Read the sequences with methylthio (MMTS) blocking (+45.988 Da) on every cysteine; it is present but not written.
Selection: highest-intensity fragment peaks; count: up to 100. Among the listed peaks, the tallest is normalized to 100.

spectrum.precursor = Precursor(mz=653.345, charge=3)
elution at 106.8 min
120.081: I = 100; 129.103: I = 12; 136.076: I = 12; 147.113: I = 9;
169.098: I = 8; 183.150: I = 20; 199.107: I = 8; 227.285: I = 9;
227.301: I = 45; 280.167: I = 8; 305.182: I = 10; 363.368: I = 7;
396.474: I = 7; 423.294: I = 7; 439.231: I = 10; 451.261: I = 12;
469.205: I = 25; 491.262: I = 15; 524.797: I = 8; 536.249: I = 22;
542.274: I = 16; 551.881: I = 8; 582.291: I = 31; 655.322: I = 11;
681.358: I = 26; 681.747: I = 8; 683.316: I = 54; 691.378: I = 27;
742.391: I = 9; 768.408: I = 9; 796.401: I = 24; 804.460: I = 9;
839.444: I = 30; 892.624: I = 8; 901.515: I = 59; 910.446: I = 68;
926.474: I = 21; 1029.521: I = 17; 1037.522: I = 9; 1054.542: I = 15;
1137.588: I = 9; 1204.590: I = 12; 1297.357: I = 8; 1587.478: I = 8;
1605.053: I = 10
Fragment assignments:
| m/z | ion |
|---|---|
| 147.113 | y1 +K |
| 305.182 | y3 +AS |
| 491.262 | y4 +W |
| 691.378 | y6 +SL |
| 804.460 | y7 +I |
| 901.515 | y8 +P |
| 451.261 | y8^2+ |
| 524.797 | y9^2+ +F |
| 536.249 | b4 |
| 683.316 | b5 +F |
| 796.401 | b6 +I |
| 910.446 | b7 +N |
| 129.103 | y1-18 |
| 655.322 | a5 |
| 768.408 | a6 |
| 120.081 | imm F |
| 136.076 | imm Y |
Candidates:
1. RYSEFINFPISLWASK, probability 0.99
Intensity explained: 54% | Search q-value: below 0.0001 | Order taken from the database: R1-E4, S11-L12, A14-S15

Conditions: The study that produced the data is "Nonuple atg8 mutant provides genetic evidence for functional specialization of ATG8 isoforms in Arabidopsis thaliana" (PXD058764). Organism: Arabidopsis thaliana. Sample conditions: strain: Col-0; material: seedlings, 7-day-old; extract: streptavidin pull-down of biotinylated proteins, on-bead trypsin digest. Cleavage enzyme: trypsin. Instrument: Orbitrap Exploris 480, HCD.